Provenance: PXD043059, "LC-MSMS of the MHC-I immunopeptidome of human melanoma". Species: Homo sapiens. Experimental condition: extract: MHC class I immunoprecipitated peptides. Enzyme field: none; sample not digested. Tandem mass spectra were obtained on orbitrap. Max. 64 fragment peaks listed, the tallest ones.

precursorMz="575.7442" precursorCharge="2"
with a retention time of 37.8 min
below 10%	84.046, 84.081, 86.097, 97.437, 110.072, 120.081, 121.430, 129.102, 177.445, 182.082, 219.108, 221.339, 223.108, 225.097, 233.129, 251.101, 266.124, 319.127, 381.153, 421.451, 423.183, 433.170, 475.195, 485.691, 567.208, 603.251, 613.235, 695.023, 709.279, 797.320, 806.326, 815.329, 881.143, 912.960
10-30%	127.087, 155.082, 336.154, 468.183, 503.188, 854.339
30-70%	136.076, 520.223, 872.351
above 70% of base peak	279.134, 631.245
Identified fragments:
y1 182.08
y2 279.13
y3 336.15
y4 423.18
b2 251.10
b4 503.19
b5 631.25
b7 815.33
b8 872.35
y9-NH3++ 485.69
b5-H2O 613.24
b7-H2O 797.32
b8-H2O 854.34
a2 223.11
a4 475.20
a5 603.25
int. GP-CO 127.09
int. GP 155.08
int. HQ 266.12
int. DHQ 381.15
int. SDHQ 468.18
imm Q-NH3 84.05
imm H 110.07
imm Y 136.08
Candidate sequences:
  YSDHQPSGPY (prob. 0.99)
Modified residues: none | Error: +1.0 ppm | Share of listed intensity explained: 83% | Backbone bonds with an ion: 7 of 9 | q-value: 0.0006 | Protein: Transcription factor SOX-10 (SOX10, P56693) | Position in protein: 402-411 | Species: Homo sapiens